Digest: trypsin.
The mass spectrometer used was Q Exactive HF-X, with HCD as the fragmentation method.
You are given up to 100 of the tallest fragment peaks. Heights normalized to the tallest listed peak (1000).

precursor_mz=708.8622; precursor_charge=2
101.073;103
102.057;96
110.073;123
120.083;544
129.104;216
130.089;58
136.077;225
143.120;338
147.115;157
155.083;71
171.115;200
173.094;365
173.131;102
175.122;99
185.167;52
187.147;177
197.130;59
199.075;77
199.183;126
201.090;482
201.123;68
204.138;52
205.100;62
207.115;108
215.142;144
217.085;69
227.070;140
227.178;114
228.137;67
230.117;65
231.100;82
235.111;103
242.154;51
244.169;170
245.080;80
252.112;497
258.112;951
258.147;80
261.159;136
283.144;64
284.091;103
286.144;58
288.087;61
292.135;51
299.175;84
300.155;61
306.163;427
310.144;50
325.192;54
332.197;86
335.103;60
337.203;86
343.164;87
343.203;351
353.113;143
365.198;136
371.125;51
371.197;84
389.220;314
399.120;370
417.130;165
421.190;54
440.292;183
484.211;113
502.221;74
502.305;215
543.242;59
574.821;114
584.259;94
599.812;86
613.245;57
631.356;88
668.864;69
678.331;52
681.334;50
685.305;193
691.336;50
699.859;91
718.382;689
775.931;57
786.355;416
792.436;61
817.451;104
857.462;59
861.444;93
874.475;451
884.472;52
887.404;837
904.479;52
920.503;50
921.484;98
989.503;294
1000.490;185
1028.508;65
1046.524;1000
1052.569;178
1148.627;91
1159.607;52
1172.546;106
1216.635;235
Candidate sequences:
  AEGLGDGVSELGGQK, 99%
Molecular formula: C58H97N17O24
Monoisotopic mass: 1415.6892 Da
Bond coverage: 12 of 14
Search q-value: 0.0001
Residues whose order the peaks leave open: A1-E2, G13-Q14
Assigned peaks:
mz,ion
101.073,imm Q
102.057,imm E
129.104,y1-H2O
130.089,y1-NH3
147.115,y1
173.094,a2
201.090,b2
228.137,GLG internal
230.117,a3
258.112,b3
258.147,y2-NH3
286.144,LGD internal
332.197,y3
343.164,GLGD internal
343.203,a4
371.197,b4
389.220,y4
502.305,y5
543.242,b6
599.812,y13-H2O++
631.356,y6
681.334,b8-H2O
699.859,prec-H2O++
718.382,y7
817.451,y8
874.475,y9
989.503,y10
1028.508,b11
1046.524,y11
1159.607,y12
1216.635,y13
Probably co-isolated: EDGDITTTYDMR, charge 2, m/z 708.81; its peaks: y1 175.122, b2 245.080, y2 306.163, b4 417.130, y3 421.190, y4 584.259, y5 685.305, y6 786.355, y7 887.404, y8 1000.490, y10 1172.546